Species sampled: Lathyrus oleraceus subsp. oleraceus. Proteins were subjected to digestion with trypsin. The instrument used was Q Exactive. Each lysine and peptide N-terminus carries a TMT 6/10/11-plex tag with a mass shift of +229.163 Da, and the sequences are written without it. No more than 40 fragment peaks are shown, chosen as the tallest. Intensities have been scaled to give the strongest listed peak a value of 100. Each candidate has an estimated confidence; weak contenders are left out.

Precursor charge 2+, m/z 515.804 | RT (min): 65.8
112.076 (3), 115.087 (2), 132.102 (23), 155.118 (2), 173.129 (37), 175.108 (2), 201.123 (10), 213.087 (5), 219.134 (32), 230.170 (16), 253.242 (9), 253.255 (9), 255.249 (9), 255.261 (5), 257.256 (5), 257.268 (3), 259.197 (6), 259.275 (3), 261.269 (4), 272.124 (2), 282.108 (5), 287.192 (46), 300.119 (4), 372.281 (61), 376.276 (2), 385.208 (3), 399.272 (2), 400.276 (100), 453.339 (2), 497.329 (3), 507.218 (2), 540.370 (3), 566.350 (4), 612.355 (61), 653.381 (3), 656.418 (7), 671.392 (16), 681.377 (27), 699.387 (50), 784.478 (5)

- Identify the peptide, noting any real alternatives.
  GIPN(+0.98)SISI
Match confidence: 99%

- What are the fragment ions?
  y1 (132.102); y2-H2O (201.123); int PN(+0.98) (213.087); y2 (219.134); whole tag (230.170); a1 (259.197); int PN(+0.98)S-H2O (282.108); b1 (287.192); int PN(+0.98)S (300.119); a2 (372.281); b2 (400.276); b3 (497.329); b4 (612.355); a5 (671.392); b5-H2O (681.377); b5 (699.387)

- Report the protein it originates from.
  Seed linoleate 9S-lipoxygenase-2 (LOX1.2, P14856, Pisum sativum), residues 857 to 864 (shared; other genes: 24).

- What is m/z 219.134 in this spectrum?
  Peak m/z 219.134 -> y2: the last 2 residues (SI), charge 1+.

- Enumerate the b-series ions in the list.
  b1, b2, b3, b4 and b5.

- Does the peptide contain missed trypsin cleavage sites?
  None present.